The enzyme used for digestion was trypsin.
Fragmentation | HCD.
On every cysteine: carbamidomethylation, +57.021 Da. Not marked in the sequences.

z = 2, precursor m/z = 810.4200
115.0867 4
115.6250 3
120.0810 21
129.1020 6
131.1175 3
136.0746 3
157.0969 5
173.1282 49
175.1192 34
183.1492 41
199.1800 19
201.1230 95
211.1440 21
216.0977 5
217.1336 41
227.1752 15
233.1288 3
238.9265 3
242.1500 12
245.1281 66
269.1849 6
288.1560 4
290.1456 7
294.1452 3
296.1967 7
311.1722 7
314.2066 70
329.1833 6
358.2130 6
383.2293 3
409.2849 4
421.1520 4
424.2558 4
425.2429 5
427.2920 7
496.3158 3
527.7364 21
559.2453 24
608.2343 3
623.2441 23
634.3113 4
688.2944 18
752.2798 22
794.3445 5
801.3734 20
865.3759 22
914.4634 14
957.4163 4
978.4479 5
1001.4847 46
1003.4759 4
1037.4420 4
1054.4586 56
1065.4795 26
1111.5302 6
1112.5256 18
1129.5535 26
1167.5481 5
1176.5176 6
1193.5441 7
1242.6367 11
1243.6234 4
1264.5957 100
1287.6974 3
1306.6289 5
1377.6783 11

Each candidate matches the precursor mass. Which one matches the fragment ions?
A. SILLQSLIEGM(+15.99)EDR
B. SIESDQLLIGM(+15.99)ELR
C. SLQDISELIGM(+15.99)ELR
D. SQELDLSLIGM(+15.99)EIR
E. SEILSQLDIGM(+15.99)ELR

Best fit: A
How many b and y ions does each candidate match? 12 for A, 2 for B, 3 for C, 2 for D and 1 for E.

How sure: 0.99
Assigned peaks:
a2 173.1282
y1 175.1192
b2 201.1230
y2 290.1456
b3-H2O 296.1967
internal LQS-H2O 311.1722
b3 314.2066
internal LQS 329.1833
b4-H2O 409.2849
b4 427.2920
y5-CH4SO 559.2453
y5 623.2441
y6 752.2798
y7-CH4SO 801.3734
y7 865.3759
y8 978.4479
y9-CH4SO 1001.4847
y9 1065.4795
y10-CH4SO 1129.5535
y10-NH3 1176.5176
y10 1193.5441
y11-CH4SO 1242.6367
y11 1306.6289
Probable co-eluting peptide: FPIPLPYCWLCR [z=2] - b2 245.1281, b3 358.2130, y4 634.3113, y5 794.3445, y7 1054.4586, y8 1167.5481, y9 1264.5957, y10 1377.6783